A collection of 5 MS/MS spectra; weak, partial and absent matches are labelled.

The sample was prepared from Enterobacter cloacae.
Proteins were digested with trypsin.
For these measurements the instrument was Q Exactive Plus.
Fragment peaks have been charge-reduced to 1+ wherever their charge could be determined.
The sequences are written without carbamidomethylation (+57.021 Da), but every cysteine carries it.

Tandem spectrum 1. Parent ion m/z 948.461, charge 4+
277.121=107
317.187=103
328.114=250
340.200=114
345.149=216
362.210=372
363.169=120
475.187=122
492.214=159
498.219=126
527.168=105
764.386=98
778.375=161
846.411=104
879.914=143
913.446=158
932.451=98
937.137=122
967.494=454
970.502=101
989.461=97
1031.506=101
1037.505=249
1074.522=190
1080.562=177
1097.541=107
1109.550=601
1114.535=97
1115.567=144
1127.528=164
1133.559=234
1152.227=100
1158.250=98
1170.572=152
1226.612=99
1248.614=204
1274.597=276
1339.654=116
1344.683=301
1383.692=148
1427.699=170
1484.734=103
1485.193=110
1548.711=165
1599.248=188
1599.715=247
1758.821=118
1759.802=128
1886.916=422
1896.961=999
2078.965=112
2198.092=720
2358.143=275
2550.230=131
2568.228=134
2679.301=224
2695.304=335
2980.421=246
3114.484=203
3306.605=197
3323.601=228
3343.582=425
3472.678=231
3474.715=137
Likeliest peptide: unidentified

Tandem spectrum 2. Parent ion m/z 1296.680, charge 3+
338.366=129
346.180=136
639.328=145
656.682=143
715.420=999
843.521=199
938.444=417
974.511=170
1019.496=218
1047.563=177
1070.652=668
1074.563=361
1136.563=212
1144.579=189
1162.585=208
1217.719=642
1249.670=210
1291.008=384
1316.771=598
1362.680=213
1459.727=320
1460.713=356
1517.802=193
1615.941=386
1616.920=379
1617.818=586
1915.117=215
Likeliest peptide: VAALRDEYGVN[Deamidated]AAESAQEVAQVADIVFGAVKPNIMIK
Certainty: 60%
Other possibilities: VAALRDEYGVNAAESAQ[Deamidated]EVAQVADIVFGAVKPNIMIK [25%]; VAALRDEYGVNAAESAQEVAQVADIVFGAVKPNIMIK picked at isotope +1 [5%]
The extra dalton could be deamidation or an isotope peak.
Assigned peaks (top candidate):
338.366=129 [?]
346.180=136 [?]
639.328=145 [?]
656.682=143 [?]
715.420=999 [y6+]
843.521=199 [y7+]
938.444=417 [b18++]
974.511=170 [?]
1019.496=218 [?]
1047.563=177 [?]
1070.652=668 [y10+]
1074.563=361 [b10+]
1136.563=212 [?]
1144.579=189 [?]
1162.585=208 [?]
1217.719=642 [y11+]
1249.670=210 [?]
1291.008=384 [p-NH3+++]
1316.771=598 [y12+]
1362.680=213 [?]
1459.727=320 [?]
1460.713=356 [b14+]
1517.802=193 [?]
1615.941=386 [y15+]
1616.920=379 [?]
1617.818=586 [?]
1915.117=215 [?]

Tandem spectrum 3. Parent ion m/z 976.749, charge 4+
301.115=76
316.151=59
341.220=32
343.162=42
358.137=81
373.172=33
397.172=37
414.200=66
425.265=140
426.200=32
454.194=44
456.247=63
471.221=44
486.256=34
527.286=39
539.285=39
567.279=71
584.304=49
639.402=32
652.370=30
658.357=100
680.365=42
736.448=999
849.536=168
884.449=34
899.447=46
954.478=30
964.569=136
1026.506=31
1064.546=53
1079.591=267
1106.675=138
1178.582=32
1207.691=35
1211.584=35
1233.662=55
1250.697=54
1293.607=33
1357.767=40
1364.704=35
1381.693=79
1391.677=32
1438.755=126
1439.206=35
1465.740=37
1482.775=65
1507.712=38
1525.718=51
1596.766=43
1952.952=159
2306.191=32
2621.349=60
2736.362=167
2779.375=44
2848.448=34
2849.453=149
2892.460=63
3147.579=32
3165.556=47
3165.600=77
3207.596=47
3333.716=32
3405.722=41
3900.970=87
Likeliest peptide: LLNDAGISDILDSDLNNHSTISLTMK[Carbamyl]DDIPTIHIR
Certainty: 40%
Assigned peaks:
301.115=76 [int NDA]
316.151=59 [int ISD]
341.220=32 [b3+]
343.162=42 [int LND]
358.137=81 [int NDAG]
373.172=33 [int GISD]
397.172=37 [?]
414.200=66 [int LNDA]
425.265=140 [y3+]
426.200=32 [?]
454.194=44 [?]
456.247=63 [b4+]
471.221=44 [?]
486.256=34 [?]
527.286=39 [b5+]
539.285=39 [?]
567.279=71 [b6-NH3+]
584.304=49 [b6+]
639.402=32 [y5+]
652.370=30 [?]
658.357=100 [?]
680.365=42 [b7-NH3+]
736.448=999 [y6+]
849.536=168 [y7+]
884.449=34 [?]
899.447=46 [b9+]
954.478=30 [?]
964.569=136 [y8+]
1026.506=31 [?]
1064.546=53 [?]
1079.591=267 [y9+]
1106.675=138 [?]
1178.582=32 [?]
1207.691=35 [?]
1211.584=35 [?]
1233.662=55 [y10-NH3+]
1250.697=54 [y10+]
1293.607=33 [?]
1357.767=40 [?]
1364.704=35 [y11-NH3+]
1381.693=79 [y24-NH3++]
1391.677=32 [?]
1438.755=126 [?]
1439.206=35 [?]
1465.740=37 [y12-NH3+]
1482.775=65 [y12+]
1507.712=38 [?]
1525.718=51 [?]
1596.766=43 [?]
1952.952=159 [?]
2306.191=32 [?]
2621.349=60 [?]
2736.362=167 [?]
2779.375=44 [y24+]
2848.448=34 [?]
2849.453=149 [?]
2892.460=63 [y25+]
3147.579=32 [?]
3165.556=47 [?]
3165.600=77 [?]
3207.596=47 [y28+]
3333.716=32 [?]
3405.722=41 [?]
3900.970=87 [?]

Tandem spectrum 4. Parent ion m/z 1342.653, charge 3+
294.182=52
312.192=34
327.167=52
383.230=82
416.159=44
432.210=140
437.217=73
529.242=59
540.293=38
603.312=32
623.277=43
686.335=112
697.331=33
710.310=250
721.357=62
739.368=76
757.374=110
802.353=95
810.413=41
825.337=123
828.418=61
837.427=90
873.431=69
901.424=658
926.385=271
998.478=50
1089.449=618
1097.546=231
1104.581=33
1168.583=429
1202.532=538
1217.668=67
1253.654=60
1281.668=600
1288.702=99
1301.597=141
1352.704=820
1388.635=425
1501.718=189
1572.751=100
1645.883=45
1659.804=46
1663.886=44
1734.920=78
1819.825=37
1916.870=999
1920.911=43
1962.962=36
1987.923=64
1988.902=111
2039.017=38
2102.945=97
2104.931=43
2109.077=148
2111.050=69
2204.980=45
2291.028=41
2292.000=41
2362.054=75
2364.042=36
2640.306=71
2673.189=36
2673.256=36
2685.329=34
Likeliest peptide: ALAHFM[Oxidation]DVPVAIAPTIASTDAPCSALSVIYTDSGEFDR picked at isotope +1
Certainty: 99%
Assigned peaks:
294.182=52 [int PTI-H2O]
312.192=34 [int PTI]
327.167=52 [?]
383.230=82 [int IAPT]
416.159=44 [int APCS]
432.210=140 [?]
437.217=73 [y3+]
529.242=59 [int PCSAL]
540.293=38 [b5+]
603.312=32 [?]
623.277=43 [y5+]
686.335=112 [?]
697.331=33 [?]
710.310=250 [y6+]
721.357=62 [?]
739.368=76 [?]
757.374=110 [?]
802.353=95 [b7+]
810.413=41 [?]
825.337=123 [y7+]
828.418=61 [?]
837.427=90 [b8-CH4SO+]
873.431=69 [a8+]
901.424=658 [b8+]
926.385=271 [y8+]
998.478=50 [b9+]
1089.449=618 [y9+]
1097.546=231 [b10+]
1104.581=33 [b11-CH4SO+]
1168.583=429 [b11+]
1202.532=538 [y10+]
1217.668=67 [b12-CH4SO+]
1253.654=60 [?]
1281.668=600 [b12+]
1288.702=99 [b13-CH4SO+]
1301.597=141 [y11+]
1352.704=820 [b13+]
1388.635=425 [y12+]
1501.718=189 [y13+]
1572.751=100 [y14+]
1645.883=45 [b16-H2O+]
1659.804=46 [?]
1663.886=44 [b16+]
1734.920=78 [b17+]
1819.825=37 [y16+]
1916.870=999 [y17+]
1920.911=43 [y36++]
1962.962=36 [?]
1987.923=64 [y18+]
1988.902=111 [?]
2039.017=38 [?]
2102.945=97 [y19+]
2104.931=43 [?]
2109.077=148 [b21+]
2111.050=69 [?]
2204.980=45 [?]
2291.028=41 [y21+]
2292.000=41 [?]
2362.054=75 [y22+]
2364.042=36 [?]
2640.306=71 [?]
2673.189=36 [?]
2673.256=36 [y25+]
2685.329=34 [?]

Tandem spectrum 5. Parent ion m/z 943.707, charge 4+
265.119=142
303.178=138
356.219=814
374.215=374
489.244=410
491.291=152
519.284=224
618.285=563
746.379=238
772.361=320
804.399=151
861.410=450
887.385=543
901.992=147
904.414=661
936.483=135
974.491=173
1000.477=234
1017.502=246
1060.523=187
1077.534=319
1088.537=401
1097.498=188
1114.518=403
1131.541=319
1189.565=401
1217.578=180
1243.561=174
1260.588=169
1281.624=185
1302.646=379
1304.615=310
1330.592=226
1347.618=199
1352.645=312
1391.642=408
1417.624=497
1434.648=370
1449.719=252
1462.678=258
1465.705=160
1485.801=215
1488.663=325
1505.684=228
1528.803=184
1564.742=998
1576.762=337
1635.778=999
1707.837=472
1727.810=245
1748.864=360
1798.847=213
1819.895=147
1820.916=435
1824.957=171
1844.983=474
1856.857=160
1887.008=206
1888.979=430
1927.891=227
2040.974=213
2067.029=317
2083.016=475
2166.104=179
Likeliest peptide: LLEYPDAALAQHQQELFDALASSENLDK[Carbamyl]EDAQR
Certainty: 90%
Assigned peaks:
265.119=142 [?]
303.178=138 [y2+]
356.219=814 [b3+]
374.215=374 [y3+]
489.244=410 [y4+]
491.291=152 [a4+]
519.284=224 [b4+]
618.285=563 [y5+]
746.379=238 [?]
772.361=320 [y6-NH3+]
804.399=151 [?]
861.410=450 [?]
887.385=543 [y7-NH3+]
901.992=147 [?]
904.414=661 [y7+]
936.483=135 [?]
974.491=173 [?]
1000.477=234 [y8-NH3+]
1017.502=246 [y8+]
1060.523=187 [?]
1077.534=319 [b19++]
1088.537=401 [?]
1097.498=188 [?]
1114.518=403 [y9-NH3+]
1131.541=319 [y9+]
1189.565=401 [?]
1217.578=180 [?]
1243.561=174 [y10-NH3+]
1260.588=169 [y10+]
1281.624=185 [?]
1302.646=379 [?]
1304.615=310 [?]
1330.592=226 [y11-NH3+]
1347.618=199 [y11+]
1352.645=312 [?]
1391.642=408 [?]
1417.624=497 [y12-NH3+]
1434.648=370 [y12+]
1449.719=252 [?]
1462.678=258 [?]
1465.705=160 [?]
1485.801=215 [?]
1488.663=325 [y13-NH3+]
1505.684=228 [y13+]
1528.803=184 [?]
1564.742=998 [?]
1576.762=337 [?]
1635.778=999 [?]
1707.837=472 [b15+]
1727.810=245 [?]
1748.864=360 [?]
1798.847=213 [?]
1819.895=147 [?]
1820.916=435 [b16+]
1824.957=171 [?]
1844.983=474 [?]
1856.857=160 [?]
1887.008=206 [?]
1888.979=430 [?]
1927.891=227 [?]
2040.974=213 [?]
2067.029=317 [?]
2083.016=475 [b18+]
2166.104=179 [?]